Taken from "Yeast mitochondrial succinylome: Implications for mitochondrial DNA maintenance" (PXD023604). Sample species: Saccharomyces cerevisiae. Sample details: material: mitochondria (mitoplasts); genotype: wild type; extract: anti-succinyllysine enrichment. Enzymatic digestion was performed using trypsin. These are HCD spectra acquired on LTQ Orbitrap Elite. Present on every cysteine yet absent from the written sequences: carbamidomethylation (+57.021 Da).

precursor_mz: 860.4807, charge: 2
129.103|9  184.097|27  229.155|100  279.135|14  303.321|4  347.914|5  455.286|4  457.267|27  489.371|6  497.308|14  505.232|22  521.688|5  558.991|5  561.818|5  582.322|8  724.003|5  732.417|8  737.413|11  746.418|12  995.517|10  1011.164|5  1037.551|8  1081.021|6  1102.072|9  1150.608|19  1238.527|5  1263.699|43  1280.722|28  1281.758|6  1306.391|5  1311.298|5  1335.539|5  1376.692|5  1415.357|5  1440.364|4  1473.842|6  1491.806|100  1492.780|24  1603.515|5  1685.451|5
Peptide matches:
  KAPSLPEGQEIIK[Succinyl]PL [0.40]
Identified fragments: {"y2": 229.155, "b13": 1491.806, "b12": 1263.699, "y3": 457.267, "b11": 1150.608, "b5": 497.308, "int. IIK[Succinyl]": 455.286}